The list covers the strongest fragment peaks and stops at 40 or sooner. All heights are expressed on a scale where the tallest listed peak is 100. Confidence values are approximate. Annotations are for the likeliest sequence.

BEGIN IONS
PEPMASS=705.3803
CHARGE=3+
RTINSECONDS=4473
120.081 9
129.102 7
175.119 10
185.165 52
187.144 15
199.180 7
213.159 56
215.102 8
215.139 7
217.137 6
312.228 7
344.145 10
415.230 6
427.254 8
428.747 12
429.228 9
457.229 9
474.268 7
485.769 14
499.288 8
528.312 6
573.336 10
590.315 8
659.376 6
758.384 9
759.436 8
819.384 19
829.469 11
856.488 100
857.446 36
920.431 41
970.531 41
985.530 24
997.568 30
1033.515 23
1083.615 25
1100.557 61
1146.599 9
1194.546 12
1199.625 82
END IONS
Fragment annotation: 175.119: y1+ | 659.376: y5+ | 997.568: y9+ | 499.288: y9++ | 120.081: imm. F
Candidates:
* LSNEKFVNNAPAAVLELER: 0.30
* LSNEKFVNNAPAAVIELER: 0.30
Looks chimeric with: LDRNTTGVLLLTNDGDLASK (3+), giving 590.315: y6+ | 758.384: b7+ | 819.384: y8+ | 857.446: b8+ | 920.431: y9+ | 970.531: b9+ | 1033.515: y10+ | 1083.615: b10+ | 1146.599: y11+

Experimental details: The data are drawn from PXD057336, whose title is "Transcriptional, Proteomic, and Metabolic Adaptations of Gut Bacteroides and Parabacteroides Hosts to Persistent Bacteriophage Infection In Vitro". Digest: trypsin. The mass spectrometer used was Orbitrap Exploris 480, with HCD as the fragmentation method.